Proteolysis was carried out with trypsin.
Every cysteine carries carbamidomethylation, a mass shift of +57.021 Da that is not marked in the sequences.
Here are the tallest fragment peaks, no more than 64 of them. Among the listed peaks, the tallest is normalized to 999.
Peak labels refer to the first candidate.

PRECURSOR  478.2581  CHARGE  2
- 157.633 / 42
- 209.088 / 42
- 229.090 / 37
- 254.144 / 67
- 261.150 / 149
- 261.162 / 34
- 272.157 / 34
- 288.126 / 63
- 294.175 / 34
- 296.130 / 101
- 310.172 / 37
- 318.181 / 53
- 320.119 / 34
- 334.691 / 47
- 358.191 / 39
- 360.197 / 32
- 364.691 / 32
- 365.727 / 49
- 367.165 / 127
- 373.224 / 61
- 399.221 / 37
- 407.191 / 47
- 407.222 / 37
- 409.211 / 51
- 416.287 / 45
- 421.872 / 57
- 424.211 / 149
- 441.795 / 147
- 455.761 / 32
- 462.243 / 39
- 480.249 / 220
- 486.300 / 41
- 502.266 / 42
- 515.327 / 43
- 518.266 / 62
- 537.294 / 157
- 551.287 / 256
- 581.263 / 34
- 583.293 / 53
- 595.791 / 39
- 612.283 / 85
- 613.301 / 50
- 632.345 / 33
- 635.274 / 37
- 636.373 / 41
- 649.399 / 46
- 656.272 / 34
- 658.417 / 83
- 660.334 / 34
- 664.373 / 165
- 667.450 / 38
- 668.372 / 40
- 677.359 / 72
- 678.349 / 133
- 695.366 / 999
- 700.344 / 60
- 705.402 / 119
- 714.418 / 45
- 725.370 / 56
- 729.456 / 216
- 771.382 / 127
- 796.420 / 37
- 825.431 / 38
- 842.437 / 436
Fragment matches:
y2 +NK: 261.150
y3 +Y: 424.211
y4 +L: 537.294
y7 +FGT: 842.437
b2 +LF: 261.162
b3 +G: 318.181
b6 +TLY: 695.366
y3-NH3: 407.191
y6-NH3: 678.349
b6-H2O: 677.359
internal-GTL: 272.157
Likeliest peptide: LFGTLYNK
Confidence: high
PTMs: none; Calculated monoisotopic mass: 954.5175 Da; Precursor mass error: -16.5 ppm; Order taken from the database: N7-K8